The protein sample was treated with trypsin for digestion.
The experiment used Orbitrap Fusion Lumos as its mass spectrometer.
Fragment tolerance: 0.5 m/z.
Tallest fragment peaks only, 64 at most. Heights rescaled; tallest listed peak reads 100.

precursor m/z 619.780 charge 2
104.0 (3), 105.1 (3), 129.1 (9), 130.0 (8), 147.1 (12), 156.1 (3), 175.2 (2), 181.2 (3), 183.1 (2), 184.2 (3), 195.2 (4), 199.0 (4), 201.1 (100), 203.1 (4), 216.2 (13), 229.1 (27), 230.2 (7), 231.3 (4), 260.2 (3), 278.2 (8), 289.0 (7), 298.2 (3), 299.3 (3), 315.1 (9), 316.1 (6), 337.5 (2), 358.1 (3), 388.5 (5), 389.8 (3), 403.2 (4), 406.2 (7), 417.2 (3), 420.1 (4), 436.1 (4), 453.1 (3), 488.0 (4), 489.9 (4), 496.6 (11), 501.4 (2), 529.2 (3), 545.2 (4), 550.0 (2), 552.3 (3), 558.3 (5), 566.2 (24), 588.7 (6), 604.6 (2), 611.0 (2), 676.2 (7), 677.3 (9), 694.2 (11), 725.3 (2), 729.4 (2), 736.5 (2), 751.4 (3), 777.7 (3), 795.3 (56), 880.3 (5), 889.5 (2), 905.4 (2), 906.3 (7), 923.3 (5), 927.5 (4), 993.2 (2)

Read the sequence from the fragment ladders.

A precursor at m/z 619.780 with charge 2+ means a neutral mass of 1237.545 Da.

Beginning at water plus a proton (19.018), read the y ions from the C-terminus:
y1 147.1: +128.1 = K/Q
y2 278.2: +131.1 = M
y3 406.2: +128.0 = K/Q
y4 566.2: +160.0 = C(+57.02)
y5 694.2: +128.0 = K/Q
y6 795.3: +101.1 = T
From the last y ion to the whole peptide (MH+): 443.3 = a gap, left open

b ladder as read from the N-terminus, with a proton (1.007) as the base:
b2 229.1: +228.1 = possibly D + L/I, or E + V, or M + P, or N + N
b 545.2: +316.1 = possibly C(+57.02) + R

The complement of y 795.3 lies 215.2 from b 229.1: possibly K/Q + S, or N + T

Sequence with mass gaps: (228.1 Da)(215.2 Da)T(K/Q)C[Carbamidomethyl](K/Q)M(K/Q).

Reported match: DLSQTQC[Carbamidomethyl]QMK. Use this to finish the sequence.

DL accounts for the 228.1 gap (calc. 228.111).
SQ accounts for the 215.2 gap (calc. 215.091).
The peptide's calculated mass is 1237.543 Da.

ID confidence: 0.99
Fragment annotation: 104.0 = Imm-M; 129.1 = y1-H2O; 147.1 = y1; 201.1 = a2; 229.1 = b2; 260.2 = y2-H2O; 278.2 = y2; 298.2 = b3-H2O; 406.2 = y3; 496.6 = y8-H2O++; 545.2 = b5; 566.2 = y4; 677.3 = y5-NH3; 694.2 = y5; 795.3 = y6; 905.4 = y7-H2O